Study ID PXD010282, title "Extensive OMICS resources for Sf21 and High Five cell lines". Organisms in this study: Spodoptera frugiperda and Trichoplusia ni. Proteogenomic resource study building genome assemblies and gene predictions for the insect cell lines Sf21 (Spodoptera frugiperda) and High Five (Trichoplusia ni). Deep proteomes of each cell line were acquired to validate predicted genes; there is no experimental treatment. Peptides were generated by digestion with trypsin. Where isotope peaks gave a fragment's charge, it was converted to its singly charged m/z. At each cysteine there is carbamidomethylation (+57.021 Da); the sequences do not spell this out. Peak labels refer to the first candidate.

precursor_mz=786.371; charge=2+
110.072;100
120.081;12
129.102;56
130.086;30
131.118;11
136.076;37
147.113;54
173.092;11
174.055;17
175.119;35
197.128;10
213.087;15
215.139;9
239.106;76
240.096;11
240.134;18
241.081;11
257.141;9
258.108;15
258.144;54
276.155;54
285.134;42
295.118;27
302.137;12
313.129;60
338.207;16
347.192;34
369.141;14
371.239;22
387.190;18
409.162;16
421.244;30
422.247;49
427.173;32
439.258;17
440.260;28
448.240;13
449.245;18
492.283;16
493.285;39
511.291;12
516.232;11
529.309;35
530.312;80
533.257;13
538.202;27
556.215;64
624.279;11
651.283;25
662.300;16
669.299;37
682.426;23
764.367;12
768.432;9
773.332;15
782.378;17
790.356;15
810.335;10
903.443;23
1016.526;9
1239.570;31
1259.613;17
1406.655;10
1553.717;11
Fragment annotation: {"147.113": "y1", "276.155": "y2", "533.257": "y4", "662.300": "y5", "790.356": "y6", "903.443": "y7", "1016.526": "y8", "1259.613": "y10", "313.129": "b2", "427.173": "b3", "556.215": "b4", "669.299": "b5", "782.378": "b6", "129.102": "y1-H2O", "130.086": "y1-NH3", "258.144": "y2-H2O", "387.190": "y3-H2O", "516.232": "y4-NH3", "773.332": "y6-NH3", "295.118": "b2-H2O", "409.162": "b3-H2O", "538.202": "b4-H2O", "651.283": "b5-H2O", "764.367": "b6-H2O", "285.134": "a2", "240.096": "internal QE-H2O", "258.108": "internal QE", "110.072": "imm. H", "120.081": "imm. F"}
Candidate peptides: {"[Formyl]-FHNEIIQEQEEK": "85%", "anything else": "15%"}
PTMs: formylation on the N-terminus | Formula: C68H102N18O25 | Calculated mass: 1570.7264 Da | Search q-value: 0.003 | Neutral mass: 1570.727 Da